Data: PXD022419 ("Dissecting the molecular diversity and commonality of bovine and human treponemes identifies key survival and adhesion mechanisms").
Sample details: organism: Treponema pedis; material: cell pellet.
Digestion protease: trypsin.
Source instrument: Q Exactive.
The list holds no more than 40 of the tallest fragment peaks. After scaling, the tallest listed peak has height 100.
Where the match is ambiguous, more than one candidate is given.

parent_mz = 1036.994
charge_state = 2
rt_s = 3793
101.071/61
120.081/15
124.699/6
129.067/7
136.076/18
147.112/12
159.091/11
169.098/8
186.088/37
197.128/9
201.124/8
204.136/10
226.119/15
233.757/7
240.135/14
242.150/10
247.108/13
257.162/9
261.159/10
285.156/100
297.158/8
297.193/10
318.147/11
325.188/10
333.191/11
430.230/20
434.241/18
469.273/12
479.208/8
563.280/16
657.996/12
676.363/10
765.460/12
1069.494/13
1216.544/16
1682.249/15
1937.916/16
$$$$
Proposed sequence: VGQIASSDVFYDDLETWK
Confidence: secure
PTMs: none; Molecular formula: C94H137N21O32; Intensity explained: 61%; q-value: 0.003; Source protein: Uridine phosphorylase (deoD, S6A9A9); Measured neutral mass: 2071.973 Da
Annotated peaks: 147.11 = y(1) +K | 333.19 = y(2) +W | 434.24 = y(3) +T | 563.28 = y(4) +E | 676.36 = y(5) +L | 1069.49 = y(8) +YDD | 1216.54 = y(9) +F | 285.16 = b(3) +VGQ | 469.27 = b(5) +IA | 257.16 = a(3) | 186.09 = GQ internal | 242.15 = QI internal | 101.07 = Imm-Q | 120.08 = Imm-F | 136.08 = Imm-Y | 159.09 = Imm-W